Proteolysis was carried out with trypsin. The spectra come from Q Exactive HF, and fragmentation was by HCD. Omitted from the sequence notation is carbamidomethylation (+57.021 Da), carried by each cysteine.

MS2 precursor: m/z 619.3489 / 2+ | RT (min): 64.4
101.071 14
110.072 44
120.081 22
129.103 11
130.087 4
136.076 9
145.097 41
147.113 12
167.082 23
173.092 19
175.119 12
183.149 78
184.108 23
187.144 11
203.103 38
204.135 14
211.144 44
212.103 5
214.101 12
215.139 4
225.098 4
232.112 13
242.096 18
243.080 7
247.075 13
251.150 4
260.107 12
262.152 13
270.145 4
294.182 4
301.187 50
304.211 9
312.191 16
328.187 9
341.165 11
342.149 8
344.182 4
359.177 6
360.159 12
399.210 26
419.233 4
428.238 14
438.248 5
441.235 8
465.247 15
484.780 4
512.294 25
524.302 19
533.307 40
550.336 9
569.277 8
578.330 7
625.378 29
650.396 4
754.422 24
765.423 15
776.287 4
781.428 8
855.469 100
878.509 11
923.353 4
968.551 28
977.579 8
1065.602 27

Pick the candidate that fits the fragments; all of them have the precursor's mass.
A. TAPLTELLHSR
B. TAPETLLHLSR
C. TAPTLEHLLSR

A (TAPLTELLHSR).

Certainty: confident
Peak labels:
mz,ion
855.469,y7
183.149,PL-CO internal
211.144,PL internal
110.072,H immonium
145.097,a2
533.307,y9^2+
625.378,y5
968.551,y8
1065.602,y9
399.210,y3
512.294,y4
754.422,y6
173.092,b2
524.302,y9-H2O^2+
312.191,PLT internal
428.238,y7^2+
262.152,y2
175.119,y1
187.144,LT-CO internal
441.235,PLTE internal
294.182,PLT-H2O internal
484.780,y8^2+
344.182,LTE internal
270.145,b3
251.150,LH internal
419.233,y7-H2O^2+
215.139,LT internal
225.098,HS internal